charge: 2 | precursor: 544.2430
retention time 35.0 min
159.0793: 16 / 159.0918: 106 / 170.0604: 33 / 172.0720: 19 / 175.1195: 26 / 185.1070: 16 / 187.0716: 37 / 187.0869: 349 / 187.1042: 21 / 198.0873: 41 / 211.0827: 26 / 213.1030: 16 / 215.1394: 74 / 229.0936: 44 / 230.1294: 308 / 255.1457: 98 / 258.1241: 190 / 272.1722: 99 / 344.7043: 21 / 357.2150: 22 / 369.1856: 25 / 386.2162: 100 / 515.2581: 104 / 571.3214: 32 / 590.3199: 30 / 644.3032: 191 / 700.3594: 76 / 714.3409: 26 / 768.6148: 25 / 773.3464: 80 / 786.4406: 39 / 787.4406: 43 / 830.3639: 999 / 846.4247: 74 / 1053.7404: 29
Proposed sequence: AWGEEENPR
Conf.: 99%
Not ruled out: nothing close
Modified residues: none | Formula: C46H66N14O17 | Monoisotopic mass: 1086.4730 Da | Matched intensity: 69% | Bonds covered: 7 of 8 | Protein match: Alkaline phosphatase (THAPSDRAFT_260835, B8BQ67) | Location: 752-760
Identified fragments: y1 +R = 175.1195; y2 +P = 272.1722; y3 +N = 386.2162; y4 +E = 515.2581; y5 +E = 644.3032; y6 +E = 773.3464; y7 +G = 830.3639; b2 +AW = 258.1241; y2-NH3 = 255.1457; y3-NH3 = 369.1856; a2 = 230.1294; int(GE) = 187.0716; immonium W = 159.0918

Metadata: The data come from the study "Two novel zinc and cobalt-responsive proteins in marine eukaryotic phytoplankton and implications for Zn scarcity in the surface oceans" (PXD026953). Sample conditions: organism: Thalassiosira pseudonana; strain: CCMP1335; material: whole cells; treatment: cobalt added (no zinc); time: log phase; medium: EDTA-buffered trace metal seawater medium. The sample was digested using trypsin. MS/MS acquired on Q Exactive.